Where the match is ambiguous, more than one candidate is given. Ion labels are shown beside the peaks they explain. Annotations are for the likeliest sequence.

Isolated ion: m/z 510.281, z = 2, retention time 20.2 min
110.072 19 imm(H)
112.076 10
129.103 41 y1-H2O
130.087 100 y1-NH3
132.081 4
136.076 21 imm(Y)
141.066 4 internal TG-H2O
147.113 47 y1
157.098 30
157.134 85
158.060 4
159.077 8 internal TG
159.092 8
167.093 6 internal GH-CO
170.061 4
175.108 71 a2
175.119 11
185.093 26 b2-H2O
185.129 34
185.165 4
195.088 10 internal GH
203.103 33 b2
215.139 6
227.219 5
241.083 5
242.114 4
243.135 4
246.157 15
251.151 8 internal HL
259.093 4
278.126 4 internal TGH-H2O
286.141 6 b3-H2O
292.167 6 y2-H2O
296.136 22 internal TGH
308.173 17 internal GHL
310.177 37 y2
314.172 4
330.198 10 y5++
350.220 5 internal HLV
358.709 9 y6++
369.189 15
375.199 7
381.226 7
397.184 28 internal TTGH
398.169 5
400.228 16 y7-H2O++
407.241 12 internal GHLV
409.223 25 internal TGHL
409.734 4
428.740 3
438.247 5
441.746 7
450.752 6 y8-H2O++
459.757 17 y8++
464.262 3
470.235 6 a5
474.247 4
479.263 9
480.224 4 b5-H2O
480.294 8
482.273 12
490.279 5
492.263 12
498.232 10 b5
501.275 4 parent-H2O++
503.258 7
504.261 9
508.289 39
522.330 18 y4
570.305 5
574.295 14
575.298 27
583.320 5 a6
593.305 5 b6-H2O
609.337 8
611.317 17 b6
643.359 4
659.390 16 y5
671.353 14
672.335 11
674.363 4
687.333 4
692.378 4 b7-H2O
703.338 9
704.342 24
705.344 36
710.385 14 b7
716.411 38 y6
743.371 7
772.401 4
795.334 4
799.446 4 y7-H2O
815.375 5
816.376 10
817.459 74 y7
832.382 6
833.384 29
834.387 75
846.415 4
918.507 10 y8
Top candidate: TTTGHLVYK
Est. probability: 99%
Modifications: none | Monoisotopic mass: 1018.5447 Da | Source protein: Elongation factor 1-alpha (eef1a1l3, Q7ZWA1) | Position in protein: 47-55 | Species: Danio rerio | Observed mass: 1018.547 Da | Peptide ends: one end was not made by the enzyme | Residues the ladder does not order: none

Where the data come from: The sample originates from Danio rerio. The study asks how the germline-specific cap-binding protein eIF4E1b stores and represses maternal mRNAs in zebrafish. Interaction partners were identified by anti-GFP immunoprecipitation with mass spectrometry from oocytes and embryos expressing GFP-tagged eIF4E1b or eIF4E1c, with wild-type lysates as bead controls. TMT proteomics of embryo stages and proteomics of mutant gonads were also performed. enzyme=trypsin. Precursors were fragmented using HCD.